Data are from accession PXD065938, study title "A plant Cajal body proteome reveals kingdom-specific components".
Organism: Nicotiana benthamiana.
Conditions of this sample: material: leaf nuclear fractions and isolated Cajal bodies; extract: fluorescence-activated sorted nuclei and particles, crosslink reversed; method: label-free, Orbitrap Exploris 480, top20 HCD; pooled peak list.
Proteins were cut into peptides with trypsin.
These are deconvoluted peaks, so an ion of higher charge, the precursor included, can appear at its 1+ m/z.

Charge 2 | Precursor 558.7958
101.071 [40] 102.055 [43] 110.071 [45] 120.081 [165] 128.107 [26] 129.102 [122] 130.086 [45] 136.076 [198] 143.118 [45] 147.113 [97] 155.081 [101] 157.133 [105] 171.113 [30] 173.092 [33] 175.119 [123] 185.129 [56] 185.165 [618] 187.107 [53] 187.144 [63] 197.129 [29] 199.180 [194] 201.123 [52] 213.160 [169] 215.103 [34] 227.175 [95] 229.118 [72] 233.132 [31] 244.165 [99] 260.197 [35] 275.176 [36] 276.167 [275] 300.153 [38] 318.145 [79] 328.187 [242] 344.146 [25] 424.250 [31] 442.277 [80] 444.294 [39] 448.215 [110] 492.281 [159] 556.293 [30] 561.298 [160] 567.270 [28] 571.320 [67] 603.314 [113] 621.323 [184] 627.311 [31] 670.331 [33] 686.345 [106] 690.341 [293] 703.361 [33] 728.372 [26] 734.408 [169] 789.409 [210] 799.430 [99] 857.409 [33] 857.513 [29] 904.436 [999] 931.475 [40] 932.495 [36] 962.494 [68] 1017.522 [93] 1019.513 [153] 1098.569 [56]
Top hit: VIDVELGDTR (firm)
Observed mass: 1115.577 Da
Order not fixed by the main ion series: G7-D8
Fragment annotation: 102.055 Imm-E, 143.118 internal LG-CO, 171.113 internal LG, 175.119 y1, 185.165 a2, 187.107 internal DV-CO, 201.123 internal ID-CO, 213.160 b2, 215.103 internal DV, 229.118 internal ID, 276.167 y2, 300.153 internal ELG, 328.187 b3, 344.146 internal DVE, 448.215 y4, 556.293 b5, 561.298 y5, 690.341 y6, 789.409 y7, 904.436 y8, 1017.522 y9